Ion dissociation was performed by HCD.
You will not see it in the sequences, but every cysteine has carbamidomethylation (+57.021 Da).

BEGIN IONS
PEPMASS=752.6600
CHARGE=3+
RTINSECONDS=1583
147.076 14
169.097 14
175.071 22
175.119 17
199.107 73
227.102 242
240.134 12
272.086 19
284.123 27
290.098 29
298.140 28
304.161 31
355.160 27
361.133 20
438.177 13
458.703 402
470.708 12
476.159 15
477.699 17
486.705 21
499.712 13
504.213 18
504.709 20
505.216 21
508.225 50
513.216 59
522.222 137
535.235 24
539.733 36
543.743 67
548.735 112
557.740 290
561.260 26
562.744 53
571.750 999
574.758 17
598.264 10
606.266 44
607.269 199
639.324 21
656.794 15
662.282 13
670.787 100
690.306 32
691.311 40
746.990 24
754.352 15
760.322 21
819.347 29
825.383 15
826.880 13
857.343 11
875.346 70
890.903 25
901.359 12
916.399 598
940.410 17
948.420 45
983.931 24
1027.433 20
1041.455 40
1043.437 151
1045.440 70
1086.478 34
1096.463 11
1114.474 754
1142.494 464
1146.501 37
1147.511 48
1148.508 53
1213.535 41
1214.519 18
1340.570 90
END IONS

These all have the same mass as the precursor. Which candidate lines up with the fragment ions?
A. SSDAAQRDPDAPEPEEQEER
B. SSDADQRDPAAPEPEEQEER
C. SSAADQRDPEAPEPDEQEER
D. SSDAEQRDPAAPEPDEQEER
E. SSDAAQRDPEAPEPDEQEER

(B)

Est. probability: 99%
Matched peaks: 147.076 a2; 169.097 internal PA; 175.071 b2; 175.119 y1; 199.107 internal PE-CO; 227.102 internal PE; 240.134 internal PAA; 272.086 b3-H2O; 284.123 internal DPA; 290.098 b3; 298.140 internal APE; 304.161 y2; 355.160 internal DPAA; 361.133 b4; 438.177 b8^2; 458.703 y7^2; 476.159 b5; 477.699 b9-H2O^2; 486.705 b9^2; 513.216 b10-H2O^2; 522.222 b10^2; 548.735 b11-H2O^2; 557.740 b11^2; 561.260 y4; 562.744 y9-H2O^2; 571.750 y9^2; 598.264 y10-H2O^2; 606.266 b12^2; 607.269 y10^2; 670.787 b13^2; 690.306 y5; 691.311 y12^2; 746.990 parent-NH3^3; 760.322 b7; 819.347 y6; 826.880 y14^2; 857.343 b8-H2O; 875.346 b8; 890.903 y15^2; 916.399 y7; 948.420 y16^2; 983.931 y17^2; 1027.433 y8-H2O; 1041.455 y18^2; 1043.437 b10; 1045.440 y8; 1086.478 a11; 1096.463 b11-H2O; 1114.474 b11; 1142.494 y9; 1213.535 y10; 1340.570 b13